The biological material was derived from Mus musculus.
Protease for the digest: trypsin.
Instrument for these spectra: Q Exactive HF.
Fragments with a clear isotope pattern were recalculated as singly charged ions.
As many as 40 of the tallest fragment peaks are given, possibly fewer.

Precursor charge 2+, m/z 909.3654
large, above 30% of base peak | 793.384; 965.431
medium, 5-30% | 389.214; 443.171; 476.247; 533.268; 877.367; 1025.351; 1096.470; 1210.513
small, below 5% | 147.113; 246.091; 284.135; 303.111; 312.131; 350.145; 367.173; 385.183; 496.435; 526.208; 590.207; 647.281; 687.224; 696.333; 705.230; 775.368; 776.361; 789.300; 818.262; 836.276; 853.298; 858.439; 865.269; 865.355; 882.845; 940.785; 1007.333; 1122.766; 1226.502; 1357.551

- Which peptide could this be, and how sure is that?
    MGGGGTM(ox)NMGDPYGSGGQK: confident, 99%

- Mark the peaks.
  {"y_8": 793.38, "y_10": 965.43, "y_6": 533.27, "b_11": 1025.35, "y_12": 1210.51, "y_4": 389.21, "b_6-H2O": 443.17, "y_11": 1096.47, "y_5": 476.25, "p-CH4SO^2+": 877.37, "b_11-H2O": 1007.33, "y_13": 1357.55, "y_1": 147.11, "y_8-NH3": 776.36, "y_7": 696.33, "b_9-NH3": 836.28, "b_8-NH3": 705.23, "b_3": 246.09, "y_8-H2O": 775.37, "b_9": 853.30, "b_7-H2O": 590.21, "b_9-CH4SO": 789.30, "b_4": 303.11}